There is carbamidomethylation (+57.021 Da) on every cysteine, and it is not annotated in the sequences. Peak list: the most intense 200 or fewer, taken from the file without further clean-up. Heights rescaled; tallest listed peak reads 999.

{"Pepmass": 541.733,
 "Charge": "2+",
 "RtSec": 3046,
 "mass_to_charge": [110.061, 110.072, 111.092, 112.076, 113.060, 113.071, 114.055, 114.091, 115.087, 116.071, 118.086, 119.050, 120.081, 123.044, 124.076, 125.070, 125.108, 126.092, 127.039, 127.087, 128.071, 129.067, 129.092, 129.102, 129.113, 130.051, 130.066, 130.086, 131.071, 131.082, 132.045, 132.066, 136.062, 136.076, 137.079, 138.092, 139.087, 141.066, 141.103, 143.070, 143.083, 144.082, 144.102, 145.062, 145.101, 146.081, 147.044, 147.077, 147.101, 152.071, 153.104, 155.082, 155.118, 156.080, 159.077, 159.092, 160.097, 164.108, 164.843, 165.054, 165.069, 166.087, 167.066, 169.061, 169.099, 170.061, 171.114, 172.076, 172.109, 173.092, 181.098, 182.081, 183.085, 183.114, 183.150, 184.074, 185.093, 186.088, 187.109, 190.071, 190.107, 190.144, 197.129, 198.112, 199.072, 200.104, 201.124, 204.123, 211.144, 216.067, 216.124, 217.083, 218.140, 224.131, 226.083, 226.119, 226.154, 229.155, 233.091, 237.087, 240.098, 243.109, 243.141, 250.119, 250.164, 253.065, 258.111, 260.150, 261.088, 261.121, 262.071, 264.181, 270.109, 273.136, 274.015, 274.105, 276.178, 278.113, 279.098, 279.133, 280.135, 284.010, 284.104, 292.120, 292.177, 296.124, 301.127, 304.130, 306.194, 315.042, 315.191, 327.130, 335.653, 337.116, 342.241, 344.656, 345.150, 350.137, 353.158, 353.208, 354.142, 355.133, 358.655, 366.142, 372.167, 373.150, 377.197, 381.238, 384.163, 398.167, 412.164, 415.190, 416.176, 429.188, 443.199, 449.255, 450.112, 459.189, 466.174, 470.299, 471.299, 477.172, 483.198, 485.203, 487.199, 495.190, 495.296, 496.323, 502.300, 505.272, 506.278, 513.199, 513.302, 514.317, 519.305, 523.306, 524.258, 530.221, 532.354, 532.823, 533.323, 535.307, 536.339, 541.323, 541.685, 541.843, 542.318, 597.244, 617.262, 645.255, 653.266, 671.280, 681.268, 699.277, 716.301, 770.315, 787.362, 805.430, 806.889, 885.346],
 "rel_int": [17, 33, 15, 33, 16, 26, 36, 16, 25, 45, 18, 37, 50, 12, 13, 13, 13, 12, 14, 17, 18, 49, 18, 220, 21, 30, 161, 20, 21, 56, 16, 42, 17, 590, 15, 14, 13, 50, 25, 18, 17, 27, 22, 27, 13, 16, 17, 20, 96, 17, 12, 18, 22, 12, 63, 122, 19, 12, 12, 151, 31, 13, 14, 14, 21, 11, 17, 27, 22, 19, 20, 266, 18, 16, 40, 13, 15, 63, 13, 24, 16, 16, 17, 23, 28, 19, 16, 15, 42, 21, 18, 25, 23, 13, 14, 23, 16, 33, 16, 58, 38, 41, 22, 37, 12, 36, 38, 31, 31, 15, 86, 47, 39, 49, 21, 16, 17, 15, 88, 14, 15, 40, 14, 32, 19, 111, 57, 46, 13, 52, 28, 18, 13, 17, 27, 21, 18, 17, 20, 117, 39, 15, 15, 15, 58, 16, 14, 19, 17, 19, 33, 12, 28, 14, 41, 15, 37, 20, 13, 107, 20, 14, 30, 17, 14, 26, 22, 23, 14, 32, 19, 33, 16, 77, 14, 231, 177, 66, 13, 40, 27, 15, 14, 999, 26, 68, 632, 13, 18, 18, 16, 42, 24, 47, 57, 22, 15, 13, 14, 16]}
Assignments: 131.08 [a2], 136.08 [immonium Y], 137.08 [immonium Y isotope], 141.07 [b2-H2O], 159.08 [b2], 159.09 [immonium W], 160.10 [immonium W isotope], 182.08 [y1], 183.09 [y1 isotope], 270.11 [b3-H2O], 278.11 [y2-H2O], 279.10 [y2-NH3], 296.12 [y2], 350.14 [y3-NH3], 372.17 [int(NWA)], 398.17 [b4-H2O], 416.18 [b4], 429.19 [int(QNW)], 513.20 [b5-NH3], 530.22 [b5], 699.28 [b6-NH3], 716.30 [b6], 770.32 [b7-NH3]
Likeliest peptide: ASEQNWANY [99%]
Mods: none
Share of listed intensity explained: 21%
Taxon: Homo sapiens
Measured neutral mass: 1081.451 Da

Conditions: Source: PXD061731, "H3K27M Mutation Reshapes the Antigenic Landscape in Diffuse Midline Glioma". The sample is from Homo sapiens. Conditions of this sample: strain: BT245; material: cells; genotype: H3K27M knockout (mutant H3F3A allele disrupted); health: diffuse midline glioma, H3K27-altered; treatment: untreated; medium: tumour stem medium; extract: HLA class I immunoprecipitation (W6/32). A protease was not used on the sample before the peptides were measured. Measured on Orbitrap Exploris 480 (HCD).